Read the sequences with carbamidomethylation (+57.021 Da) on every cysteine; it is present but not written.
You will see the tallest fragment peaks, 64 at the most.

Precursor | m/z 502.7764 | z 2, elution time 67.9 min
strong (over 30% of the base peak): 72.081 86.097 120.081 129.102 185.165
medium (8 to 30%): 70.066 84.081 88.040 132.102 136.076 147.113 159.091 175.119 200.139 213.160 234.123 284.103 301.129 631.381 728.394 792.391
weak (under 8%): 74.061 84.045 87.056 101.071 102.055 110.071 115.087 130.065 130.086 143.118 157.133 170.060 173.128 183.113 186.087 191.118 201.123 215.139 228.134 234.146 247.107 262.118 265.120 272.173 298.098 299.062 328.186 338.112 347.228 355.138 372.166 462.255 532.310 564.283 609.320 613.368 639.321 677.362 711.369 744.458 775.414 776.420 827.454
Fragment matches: imm V (72.081) | imm E-H2O (84.045) | imm L/I (86.097) | imm D (88.040) | imm E (102.055) | y1+ (175.119) | a2+ (185.165) | b2+ (213.160) | b3+ (328.186) | y4+ (564.283) | y5-CH4SO+ (613.368) | y5+ (677.362) | y6-CH4SO+ (728.394) | y6+ (792.391)
First choice: LVDLM[Oxidation]IER (secure, 98%)
Formula: C43H77N11O14S
Precursor mass error: +1.0 ppm
Share of listed intensity explained: 42%
Bond coverage: 4 of 7
Measured neutral mass: 1003.538 Da
Order not shown by the fragments: L1-V2, M5-E7

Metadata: Enzyme used for proteolysis: trypsin.